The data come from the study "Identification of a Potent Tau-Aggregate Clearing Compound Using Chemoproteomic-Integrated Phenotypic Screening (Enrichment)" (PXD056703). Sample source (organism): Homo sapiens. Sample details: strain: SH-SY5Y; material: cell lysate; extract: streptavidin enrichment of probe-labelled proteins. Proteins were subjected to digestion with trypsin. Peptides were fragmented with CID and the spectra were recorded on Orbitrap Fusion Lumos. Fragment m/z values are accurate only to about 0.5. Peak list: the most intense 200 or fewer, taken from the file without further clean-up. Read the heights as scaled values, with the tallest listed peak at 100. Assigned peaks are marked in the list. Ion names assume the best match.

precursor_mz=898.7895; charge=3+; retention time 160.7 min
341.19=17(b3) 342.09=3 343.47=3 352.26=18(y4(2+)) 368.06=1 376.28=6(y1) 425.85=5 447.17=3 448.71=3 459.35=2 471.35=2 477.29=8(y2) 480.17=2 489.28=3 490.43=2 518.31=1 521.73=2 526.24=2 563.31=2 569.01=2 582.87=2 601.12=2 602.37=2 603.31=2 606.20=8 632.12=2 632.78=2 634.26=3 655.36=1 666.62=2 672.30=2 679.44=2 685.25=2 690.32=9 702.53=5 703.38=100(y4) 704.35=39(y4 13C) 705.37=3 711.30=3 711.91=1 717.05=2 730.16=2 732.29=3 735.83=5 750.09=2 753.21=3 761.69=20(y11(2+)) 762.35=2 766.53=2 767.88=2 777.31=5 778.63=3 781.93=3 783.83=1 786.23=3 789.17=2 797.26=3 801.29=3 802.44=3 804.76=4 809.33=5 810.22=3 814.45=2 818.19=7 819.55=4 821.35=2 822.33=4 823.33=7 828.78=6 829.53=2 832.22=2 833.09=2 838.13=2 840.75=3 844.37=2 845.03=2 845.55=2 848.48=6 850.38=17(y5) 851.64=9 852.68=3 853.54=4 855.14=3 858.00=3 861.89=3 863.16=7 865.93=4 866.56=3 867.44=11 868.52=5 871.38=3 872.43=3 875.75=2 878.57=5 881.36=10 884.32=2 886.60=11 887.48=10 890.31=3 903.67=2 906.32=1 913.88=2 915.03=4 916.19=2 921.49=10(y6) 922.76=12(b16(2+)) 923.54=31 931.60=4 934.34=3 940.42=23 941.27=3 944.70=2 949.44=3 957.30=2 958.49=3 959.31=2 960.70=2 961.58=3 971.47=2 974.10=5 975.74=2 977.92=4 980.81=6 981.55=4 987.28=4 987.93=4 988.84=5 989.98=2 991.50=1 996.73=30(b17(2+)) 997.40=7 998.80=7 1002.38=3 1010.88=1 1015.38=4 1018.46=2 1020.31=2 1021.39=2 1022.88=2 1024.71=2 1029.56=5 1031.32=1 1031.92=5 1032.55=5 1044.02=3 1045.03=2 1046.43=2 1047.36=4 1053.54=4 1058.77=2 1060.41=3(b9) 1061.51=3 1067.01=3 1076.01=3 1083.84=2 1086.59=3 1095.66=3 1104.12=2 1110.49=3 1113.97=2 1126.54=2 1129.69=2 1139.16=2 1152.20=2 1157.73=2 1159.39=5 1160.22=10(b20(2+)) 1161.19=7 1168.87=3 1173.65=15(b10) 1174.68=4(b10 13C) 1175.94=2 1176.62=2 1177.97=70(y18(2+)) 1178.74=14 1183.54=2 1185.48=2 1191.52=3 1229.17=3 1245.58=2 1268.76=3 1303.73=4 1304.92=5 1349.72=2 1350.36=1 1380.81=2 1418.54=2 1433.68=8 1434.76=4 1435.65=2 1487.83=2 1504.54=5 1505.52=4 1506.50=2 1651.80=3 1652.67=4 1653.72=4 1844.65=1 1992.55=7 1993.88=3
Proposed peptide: NLIPFDQMTIEDLNEAFPETK[+229.1629]
Posterior probability: 99%
Molecular formula: C118[13C]4H189N26[15N]O39S
Precursor mass error: +0.2 ppm
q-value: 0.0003
Precursor neutral mass: 2693.347 Da
Order taken from the database: N1-I3, P4-T9, E11-E15, P18-E19